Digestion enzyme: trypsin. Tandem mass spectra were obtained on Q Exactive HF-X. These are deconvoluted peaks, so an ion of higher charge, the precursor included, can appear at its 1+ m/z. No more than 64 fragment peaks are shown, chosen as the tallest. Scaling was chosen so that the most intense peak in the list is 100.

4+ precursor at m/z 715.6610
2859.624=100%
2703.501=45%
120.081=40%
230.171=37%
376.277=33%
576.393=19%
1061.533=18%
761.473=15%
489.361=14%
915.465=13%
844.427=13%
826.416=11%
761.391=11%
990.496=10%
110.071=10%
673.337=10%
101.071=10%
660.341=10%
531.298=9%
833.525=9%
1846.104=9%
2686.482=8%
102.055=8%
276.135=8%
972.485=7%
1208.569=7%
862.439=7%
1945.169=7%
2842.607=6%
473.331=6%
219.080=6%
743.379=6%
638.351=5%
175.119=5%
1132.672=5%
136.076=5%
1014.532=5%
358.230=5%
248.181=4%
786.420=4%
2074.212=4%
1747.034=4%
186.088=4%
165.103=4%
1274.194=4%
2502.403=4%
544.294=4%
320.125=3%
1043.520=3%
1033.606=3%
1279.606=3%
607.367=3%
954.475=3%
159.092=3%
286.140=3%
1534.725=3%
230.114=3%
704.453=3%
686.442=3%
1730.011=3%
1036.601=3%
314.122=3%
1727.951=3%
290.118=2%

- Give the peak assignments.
  175.119 -> y1, 833.525 -> y5, 1033.606 -> y7, 1132.672 -> y8, 1747.034 -> y11, 1846.104 -> y12, 1945.169 -> y13, 2074.212 -> y14, 2502.403 -> y18, 358.230 -> b1, 544.294 -> b3, 673.337 -> b4, 786.420 -> b5, 915.465 -> b6, 1014.532 -> b7, 1727.951 -> b11, 1730.011 -> y11-NH3, 2859.624 -> precursor, 101.071 -> imm Q, 102.055 -> imm E, 230.171 -> intact tag

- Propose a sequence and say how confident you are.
  (+229.16)-QGEELEVVQK(+229.16)EVAEMLK(+229.16)GR [near certain, 99%]